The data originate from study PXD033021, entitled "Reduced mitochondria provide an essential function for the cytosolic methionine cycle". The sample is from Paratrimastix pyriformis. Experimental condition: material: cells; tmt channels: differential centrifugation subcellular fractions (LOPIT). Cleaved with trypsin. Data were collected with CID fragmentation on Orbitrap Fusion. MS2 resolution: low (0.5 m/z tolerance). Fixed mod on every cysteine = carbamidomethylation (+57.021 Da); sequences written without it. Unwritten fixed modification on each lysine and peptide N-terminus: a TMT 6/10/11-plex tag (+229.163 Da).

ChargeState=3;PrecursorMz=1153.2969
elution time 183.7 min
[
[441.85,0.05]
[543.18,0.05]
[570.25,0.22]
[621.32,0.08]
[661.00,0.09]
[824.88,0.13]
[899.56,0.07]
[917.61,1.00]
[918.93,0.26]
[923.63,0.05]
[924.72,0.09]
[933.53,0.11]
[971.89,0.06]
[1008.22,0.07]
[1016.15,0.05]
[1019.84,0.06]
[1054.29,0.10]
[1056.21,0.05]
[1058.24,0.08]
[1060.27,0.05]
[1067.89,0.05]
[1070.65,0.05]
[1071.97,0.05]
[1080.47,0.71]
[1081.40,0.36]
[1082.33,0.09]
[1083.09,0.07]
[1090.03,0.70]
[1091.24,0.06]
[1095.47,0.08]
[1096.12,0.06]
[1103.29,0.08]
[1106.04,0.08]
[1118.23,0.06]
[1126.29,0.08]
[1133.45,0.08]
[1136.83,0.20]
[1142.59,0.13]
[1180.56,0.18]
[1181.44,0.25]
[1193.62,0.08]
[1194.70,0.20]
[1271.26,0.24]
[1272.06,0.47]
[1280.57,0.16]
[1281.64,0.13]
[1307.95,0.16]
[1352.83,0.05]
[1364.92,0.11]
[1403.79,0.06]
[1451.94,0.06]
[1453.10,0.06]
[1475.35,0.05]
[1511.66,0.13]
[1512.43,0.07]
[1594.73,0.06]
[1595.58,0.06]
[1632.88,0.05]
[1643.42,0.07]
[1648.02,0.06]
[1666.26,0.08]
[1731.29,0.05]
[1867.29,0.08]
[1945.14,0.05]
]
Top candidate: ALGVPELWVLGSTLQANQASLYPAGAAIDFR
Confidence in the match: 90%
Modified residues: only the fixed ones
Molecular formula: C156[13C]4H250N39[15N]O45
Cleavages seen: 14 of 30
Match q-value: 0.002
Protein's organism: Paratrimastix pyriformis
Precursor neutral mass: 3456.869 Da
Specificity: one end was not made by the enzyme
Fragment matches: 917.61: y9 | 1080.47: y10 | 1090.03: b19^2+ | 1081.40: y10 isotope | 1271.26: b22^2+ | 570.25: b4 | 1194.70: b9 | 1180.56: b21-H2O^2+ | 1280.57: y12 | 1307.95: b10 | 1281.64: y12 isotope | 1511.66: b28^2+ | 933.53: b16^2+ | 1364.92: b11 | 1054.29: b18^2+ | 1666.26: b14 | 1133.45: b20^2+ | 1193.62: y11 | 621.32: y5 | 899.56: y9-H2O | 1648.02: b14-H2O | 1453.10: b12 isotope | 1451.94: b12